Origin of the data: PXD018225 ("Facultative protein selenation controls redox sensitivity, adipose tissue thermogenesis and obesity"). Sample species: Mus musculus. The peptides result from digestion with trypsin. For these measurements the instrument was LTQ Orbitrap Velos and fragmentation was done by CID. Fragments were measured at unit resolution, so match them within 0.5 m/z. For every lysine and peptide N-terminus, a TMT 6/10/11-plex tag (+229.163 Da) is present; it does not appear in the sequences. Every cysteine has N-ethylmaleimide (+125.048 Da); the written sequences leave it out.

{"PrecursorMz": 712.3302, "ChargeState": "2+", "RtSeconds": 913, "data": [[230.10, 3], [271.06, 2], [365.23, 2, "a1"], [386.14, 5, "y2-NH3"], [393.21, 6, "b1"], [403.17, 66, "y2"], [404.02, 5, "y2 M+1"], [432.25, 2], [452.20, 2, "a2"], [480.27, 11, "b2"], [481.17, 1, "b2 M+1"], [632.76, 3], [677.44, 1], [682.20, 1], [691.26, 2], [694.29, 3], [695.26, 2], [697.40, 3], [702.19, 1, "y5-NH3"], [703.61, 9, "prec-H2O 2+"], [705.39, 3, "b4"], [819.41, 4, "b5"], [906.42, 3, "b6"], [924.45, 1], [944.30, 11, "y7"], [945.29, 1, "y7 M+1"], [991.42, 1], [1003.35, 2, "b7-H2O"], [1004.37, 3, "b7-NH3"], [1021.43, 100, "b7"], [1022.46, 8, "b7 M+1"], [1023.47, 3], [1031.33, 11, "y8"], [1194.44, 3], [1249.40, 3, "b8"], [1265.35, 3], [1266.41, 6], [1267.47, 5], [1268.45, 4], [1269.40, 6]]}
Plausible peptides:
#1 YSPQNSDCR [secure]
Modified residues: only the fixed ones | Precursor error: +4.1 ppm | Explained intensity: 82% | Bonds covered: 7 of 8 | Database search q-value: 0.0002 | Observed mass: 1422.646 Da